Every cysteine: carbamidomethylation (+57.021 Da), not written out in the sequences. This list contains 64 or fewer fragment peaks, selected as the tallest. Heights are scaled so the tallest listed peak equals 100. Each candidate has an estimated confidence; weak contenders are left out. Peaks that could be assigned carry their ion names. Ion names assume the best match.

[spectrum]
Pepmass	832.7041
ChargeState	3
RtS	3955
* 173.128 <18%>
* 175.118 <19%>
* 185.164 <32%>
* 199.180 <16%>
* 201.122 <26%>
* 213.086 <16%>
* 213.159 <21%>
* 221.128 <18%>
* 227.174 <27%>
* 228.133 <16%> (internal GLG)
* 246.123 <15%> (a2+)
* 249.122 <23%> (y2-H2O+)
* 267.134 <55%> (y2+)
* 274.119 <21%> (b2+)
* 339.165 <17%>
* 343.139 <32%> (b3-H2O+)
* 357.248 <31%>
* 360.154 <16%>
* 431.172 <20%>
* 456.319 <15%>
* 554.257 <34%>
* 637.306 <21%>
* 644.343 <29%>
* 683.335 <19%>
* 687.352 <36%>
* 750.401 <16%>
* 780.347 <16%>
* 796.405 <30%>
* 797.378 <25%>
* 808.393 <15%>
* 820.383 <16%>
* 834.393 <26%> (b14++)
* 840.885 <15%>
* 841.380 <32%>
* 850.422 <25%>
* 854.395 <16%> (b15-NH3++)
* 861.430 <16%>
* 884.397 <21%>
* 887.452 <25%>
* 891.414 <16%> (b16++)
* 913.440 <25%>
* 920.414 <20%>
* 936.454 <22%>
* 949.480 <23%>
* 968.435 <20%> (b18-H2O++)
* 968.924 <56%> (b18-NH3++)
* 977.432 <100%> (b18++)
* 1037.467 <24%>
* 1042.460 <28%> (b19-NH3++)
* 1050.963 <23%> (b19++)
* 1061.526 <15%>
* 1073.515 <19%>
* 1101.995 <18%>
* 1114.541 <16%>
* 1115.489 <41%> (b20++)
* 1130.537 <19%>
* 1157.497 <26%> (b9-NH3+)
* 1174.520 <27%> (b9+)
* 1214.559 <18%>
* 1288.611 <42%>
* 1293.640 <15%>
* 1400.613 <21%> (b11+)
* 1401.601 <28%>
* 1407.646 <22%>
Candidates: {"WSSWYNGHRPEPGLGGGDFETF": "90%"}
Precursor error: -1.0 ppm | Share of listed intensity explained: 36% | Bond coverage: 8 of 21 | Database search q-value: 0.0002 | Observed mass: 2495.090 Da | Stretches of unproven order: W1-S2, S3-R9, P10-E11, P12-L14, G17-D18, T21-F22

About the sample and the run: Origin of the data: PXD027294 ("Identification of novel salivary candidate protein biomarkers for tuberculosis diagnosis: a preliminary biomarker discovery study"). The material is from Homo sapiens. Recorded for this sample: material: saliva. The protein sample was treated with trypsin for digestion. How were the spectra acquired? On Q Exactive, using HCD.